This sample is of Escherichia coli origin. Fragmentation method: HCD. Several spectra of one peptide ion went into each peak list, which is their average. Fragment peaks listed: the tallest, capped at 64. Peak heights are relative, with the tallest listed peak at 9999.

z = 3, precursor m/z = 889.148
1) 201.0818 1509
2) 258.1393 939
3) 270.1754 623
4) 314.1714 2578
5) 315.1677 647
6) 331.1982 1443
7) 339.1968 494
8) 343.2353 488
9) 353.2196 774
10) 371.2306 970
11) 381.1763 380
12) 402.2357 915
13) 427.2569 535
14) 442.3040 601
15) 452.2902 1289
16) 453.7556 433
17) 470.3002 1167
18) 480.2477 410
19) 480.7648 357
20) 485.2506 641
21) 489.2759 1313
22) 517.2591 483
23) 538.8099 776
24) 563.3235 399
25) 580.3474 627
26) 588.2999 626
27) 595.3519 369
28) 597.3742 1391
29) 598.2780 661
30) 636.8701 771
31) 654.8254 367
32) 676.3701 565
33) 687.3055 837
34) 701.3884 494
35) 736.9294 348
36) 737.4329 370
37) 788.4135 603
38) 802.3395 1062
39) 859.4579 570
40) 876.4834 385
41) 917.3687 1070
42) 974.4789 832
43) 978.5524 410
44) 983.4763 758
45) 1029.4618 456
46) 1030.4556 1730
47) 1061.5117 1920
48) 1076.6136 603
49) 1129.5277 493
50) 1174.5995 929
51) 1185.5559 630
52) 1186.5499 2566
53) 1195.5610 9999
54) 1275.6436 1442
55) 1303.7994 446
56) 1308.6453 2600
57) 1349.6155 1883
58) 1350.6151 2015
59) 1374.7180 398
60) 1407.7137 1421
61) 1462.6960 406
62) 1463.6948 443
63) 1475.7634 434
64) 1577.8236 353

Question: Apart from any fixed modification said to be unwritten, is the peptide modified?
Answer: Yes, it bears carboxymethylation on K2.

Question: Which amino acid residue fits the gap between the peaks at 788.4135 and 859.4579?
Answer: A difference of 71.0444 is observed; it matches alanine (A), residue mass 71.0371.

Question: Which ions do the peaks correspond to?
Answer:
| m/z | ion |
|---|---|
| 331.1982 | y3 +PSK |
| 402.2357 | y4 +A |
| 517.2591 | y5 +D |
| 588.2999 | y6 +A |
| 701.3884 | y7 +L |
| 788.4135 | y8 +S |
| 859.4579 | y9 +A |
| 974.4789 | y10 +D |
| 1061.5117 | y11 +S |
| 1174.5995 | y12 +L |
| 1275.6436 | y13 +T |
| 1374.7180 | y14 +V |
| 1475.7634 | y15 +T |
| 315.1677 | b2 +QK[Carboxymethyl] |
| 314.1714 | y3-17 |
| 580.3474 | b5-18 |
| 480.7648 | b9-18^2 |
| 381.1763 | int PPDA |
| 470.3002 | int K[Carboxymethyl]VAL |
| 480.2477 | int PPDAV |

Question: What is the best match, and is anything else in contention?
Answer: QK[Carboxymethyl]VALPPDAVLTVTLSDASLADAPSK
Probability: 99%

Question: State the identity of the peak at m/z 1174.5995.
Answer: For m/z 1174.5995, the assignment is y12: the last 12 residues (LSDASLADAPSK), charge 1+.

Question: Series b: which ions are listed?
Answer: b2.

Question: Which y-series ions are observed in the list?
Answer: y3, y4, y5, y6, y7, y8, y9, y10, y11, y12, y13, y14 and y15.

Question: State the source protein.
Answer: Uncharacterized lipoprotein YbaY (ybaY, P77717), residues 58 to 83.